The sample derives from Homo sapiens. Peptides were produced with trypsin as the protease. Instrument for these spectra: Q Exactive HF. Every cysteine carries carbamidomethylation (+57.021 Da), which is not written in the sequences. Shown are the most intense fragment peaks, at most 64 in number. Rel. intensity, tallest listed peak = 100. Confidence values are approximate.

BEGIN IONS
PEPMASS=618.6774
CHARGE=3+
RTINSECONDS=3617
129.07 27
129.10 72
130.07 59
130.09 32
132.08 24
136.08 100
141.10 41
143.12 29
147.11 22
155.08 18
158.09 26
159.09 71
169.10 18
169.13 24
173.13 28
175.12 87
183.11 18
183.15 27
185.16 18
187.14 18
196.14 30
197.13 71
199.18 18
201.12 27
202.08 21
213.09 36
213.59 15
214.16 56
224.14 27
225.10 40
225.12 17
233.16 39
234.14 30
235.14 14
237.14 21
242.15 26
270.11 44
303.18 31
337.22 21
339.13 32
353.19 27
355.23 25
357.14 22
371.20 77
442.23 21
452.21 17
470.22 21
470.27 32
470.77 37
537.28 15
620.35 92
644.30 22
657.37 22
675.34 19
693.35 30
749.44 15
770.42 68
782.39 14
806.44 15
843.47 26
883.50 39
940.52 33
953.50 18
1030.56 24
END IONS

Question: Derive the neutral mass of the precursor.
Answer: Taking the proton mass 1.00728 off the m/z and then multiplying by 3 gives 1853.010 Da.

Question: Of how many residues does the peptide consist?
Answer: Its length is 17 residues.

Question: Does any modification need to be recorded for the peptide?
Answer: Modifications to report: none.

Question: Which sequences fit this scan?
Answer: QLLPDGSLFISNVVHSK
How sure: firm

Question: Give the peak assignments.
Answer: 129.10 y1-H2O | 130.09 y1-NH3 | 147.11 y1 | 214.16 a2 | 224.14 b2-H2O | 225.12 b2-NH3 | 234.14 y2 | 242.15 b2 | 270.11 PDG internal | 337.22 b3-H2O | 353.19 y3-H2O | 355.23 b3 | 357.14 PDGS internal | 371.20 y3 | 470.22 PDGSL internal | 470.27 y4 | 693.35 b7-H2O | 770.42 y7 | 806.44 b8-H2O | 883.50 y8 | 953.50 b9-H2O | 1030.56 y9

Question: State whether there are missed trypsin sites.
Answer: It has none.

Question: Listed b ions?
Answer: b2 and b3.

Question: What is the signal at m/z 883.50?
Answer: m/z 883.50 represents y8, namely the last 8 residues (ISNVVHSK), charge 1+.

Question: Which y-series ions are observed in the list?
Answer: y1, y2, y3, y4, y7, y8 and y9.